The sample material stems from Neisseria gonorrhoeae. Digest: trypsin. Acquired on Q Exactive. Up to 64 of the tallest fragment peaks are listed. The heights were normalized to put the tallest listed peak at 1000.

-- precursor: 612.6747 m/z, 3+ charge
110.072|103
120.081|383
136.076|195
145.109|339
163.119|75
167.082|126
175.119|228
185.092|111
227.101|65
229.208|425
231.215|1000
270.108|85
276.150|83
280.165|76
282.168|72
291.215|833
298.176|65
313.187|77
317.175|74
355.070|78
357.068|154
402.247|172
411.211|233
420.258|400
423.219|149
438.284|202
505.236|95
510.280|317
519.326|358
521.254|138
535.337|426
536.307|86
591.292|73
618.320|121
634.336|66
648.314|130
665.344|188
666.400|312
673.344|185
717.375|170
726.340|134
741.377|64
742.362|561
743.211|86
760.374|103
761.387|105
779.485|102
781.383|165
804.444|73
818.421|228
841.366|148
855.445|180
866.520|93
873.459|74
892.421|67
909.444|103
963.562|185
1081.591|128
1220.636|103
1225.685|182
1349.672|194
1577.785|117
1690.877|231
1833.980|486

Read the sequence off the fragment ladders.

The precursor sits at m/z 612.6747 with charge 3+, so the neutral mass is 1835.002 Da.

The y-ion series, read from the C-terminus, with a start of 19.018 (water plus a proton):
y1 291.215: +272.197 = K(+144.10)
y2 420.258: +129.043 = E
y3 519.326: +99.068 = V
y4 666.400: +147.074 = F
y5 779.485: +113.085 = L/I
y7 963.562: +184.077 = possibly P + S
Subtracting the last y ion from MH+: 872.45 = a gap of unknown composition

b fragments, read from the N-terminus, starting with one proton (1.007):
b1 282.168: +281.161 = H with the terminal +144.10
b2 411.211: +129.043 = perhaps E
b3 510.280: +99.069 = V
b4 673.344: +163.064 = Y
b5 760.374: +87.030 = S
b6 873.459: +113.085 = L/I

These steps get as far as [+144.1021]-H{129.043}VYSL{184.077}LFVEK[+144.1021], leaving the gaps open. Any L could be I.

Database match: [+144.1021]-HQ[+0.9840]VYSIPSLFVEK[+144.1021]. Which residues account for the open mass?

Gap 129.043 -> Q[+0.9840] (129.043)
Gap 184.077 -> PS (184.085)
Total: 1835.007 Da calculated, 1835.002 Da from the precursor.

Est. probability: 0.99
What each peak is: 291.215 y1+, 420.258 y2+, 519.326 y3+, 666.400 y4+, 779.485 y5+, 963.562 y7+, 282.168 b1+, 411.211 b2+, 510.280 b3+, 673.344 b4+, 760.374 b5+, 873.459 b6+, 402.247 y2-H2O+, 742.362 b5-H2O+, 855.445 b6-H2O+, 280.165 internal SIP-H2O, 298.176 internal SIP, 110.072 immonium H, 120.081 immonium F, 136.076 immonium Y, 145.109 cleaved tag